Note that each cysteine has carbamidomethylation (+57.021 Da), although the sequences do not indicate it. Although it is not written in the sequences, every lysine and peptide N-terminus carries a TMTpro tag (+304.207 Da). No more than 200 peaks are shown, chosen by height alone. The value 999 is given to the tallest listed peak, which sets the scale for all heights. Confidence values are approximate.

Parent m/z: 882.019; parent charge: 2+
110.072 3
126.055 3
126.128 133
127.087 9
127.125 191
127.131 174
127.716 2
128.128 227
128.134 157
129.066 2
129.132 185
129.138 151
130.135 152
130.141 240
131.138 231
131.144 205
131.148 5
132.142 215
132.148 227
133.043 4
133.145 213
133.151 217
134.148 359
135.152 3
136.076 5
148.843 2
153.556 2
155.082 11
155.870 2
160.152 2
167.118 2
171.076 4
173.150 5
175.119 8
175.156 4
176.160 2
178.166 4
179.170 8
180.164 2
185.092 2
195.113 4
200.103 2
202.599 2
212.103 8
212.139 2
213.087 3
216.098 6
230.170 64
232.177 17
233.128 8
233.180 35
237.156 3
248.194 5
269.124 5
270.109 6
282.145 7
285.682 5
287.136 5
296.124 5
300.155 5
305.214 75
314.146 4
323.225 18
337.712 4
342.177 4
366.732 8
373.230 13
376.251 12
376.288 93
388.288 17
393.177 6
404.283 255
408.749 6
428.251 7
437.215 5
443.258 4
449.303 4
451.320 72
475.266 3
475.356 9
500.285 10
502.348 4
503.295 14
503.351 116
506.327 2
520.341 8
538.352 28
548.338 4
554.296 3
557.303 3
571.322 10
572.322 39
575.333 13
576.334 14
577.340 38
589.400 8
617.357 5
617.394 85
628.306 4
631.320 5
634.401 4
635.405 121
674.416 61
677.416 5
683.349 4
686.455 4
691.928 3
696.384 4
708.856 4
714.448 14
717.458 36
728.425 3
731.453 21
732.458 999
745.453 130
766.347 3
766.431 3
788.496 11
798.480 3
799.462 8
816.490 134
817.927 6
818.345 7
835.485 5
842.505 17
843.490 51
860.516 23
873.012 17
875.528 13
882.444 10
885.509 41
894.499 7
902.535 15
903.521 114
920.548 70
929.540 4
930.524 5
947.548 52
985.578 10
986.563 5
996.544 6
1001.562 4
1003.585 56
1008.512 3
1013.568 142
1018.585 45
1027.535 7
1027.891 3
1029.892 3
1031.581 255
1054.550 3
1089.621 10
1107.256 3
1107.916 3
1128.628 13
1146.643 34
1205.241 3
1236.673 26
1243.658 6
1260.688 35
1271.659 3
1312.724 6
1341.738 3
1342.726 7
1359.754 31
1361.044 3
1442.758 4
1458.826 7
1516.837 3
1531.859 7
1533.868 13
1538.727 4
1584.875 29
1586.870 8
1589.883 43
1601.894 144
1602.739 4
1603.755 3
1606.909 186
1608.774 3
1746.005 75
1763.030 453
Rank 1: VVNGAASQPPSK
Probability correct: 0.99
Formula: C65[13C]14H133N17[15N]4O23; Monoisotopic mass: 1762.0234 Da; Matched intensity: 84%; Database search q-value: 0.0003; Protein: Splicing factor 3B subunit 1 (SF3B1, A0A9F2R9Y6); Residues: 182-193; Precursor neutral mass: 1762.023 Da; Order not fixed by the main ion series: none
Peaks accounted for:
  732.458 y4
  1763.030 p
  134.148 reporter
  1031.581 b8
  404.283 b1
  130.141 reporter
  131.138 reporter
  128.128 reporter
  132.148 reporter
  133.151 reporter
  132.142 reporter
  133.145 reporter
  131.144 reporter
  127.125 reporter
  129.132 reporter
  127.131 reporter
  128.134 reporter
  130.135 reporter
  129.138 reporter
  1013.568 b8-H2O
  816.490 b6
  126.128 reporter
  745.453 b5
  635.405 y3
  503.351 b2
  903.521 b7
  376.288 a1
  617.394 b3
  305.214 cleaved tag
  451.320 y1
  674.416 b4
  1003.585 a8
  947.548 y6
  843.490 y5-NH3
  1018.585 y7
  885.509 b7-H2O
  717.458 a5
  1260.688 y10
  1146.643 y9
  1359.754 y11
  538.352 y2
  860.516 y5
  873.012 p-H2O²⁺
  842.505 y5-H2O
  714.448 y4-H2O
  875.528 a7
  1128.628 b9
  788.496 a6
  1089.621 y8
  475.356 a2
  799.462 b6-NH3
  520.341 y2-H2O
  589.400 a3
  1342.726 y11-NH3
  282.145 int PPS
  1243.658 y10-NH3
  216.098 int SQ
  1312.724 b11
  269.124 int ASQ-H2O
  930.524 y6-NH3
  131.148 reporter
  287.136 int ASQ
  929.540 y6-H2O
  195.113 int PP
  1001.562 y7-NH3
  342.177 int VNGA
  314.146 int NGAA
  728.425 b5-NH3
  1341.738 y11-H2O
  135.152 reporter
  798.480 b6-H2O
  167.118 int PP-CO
  185.092 int PS
  200.103 int GAA
  129.066 int GA

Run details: Taxon: Python bivittatus. Sample conditions: material: heart ventricle tissue; mixed: pooled feeding timepoints (TMT multiplex). Proteolytic enzyme: trypsin. The measurements were made on Q Exactive HF-X. Fragment peaks have been charge-reduced to 1+ wherever their charge could be determined.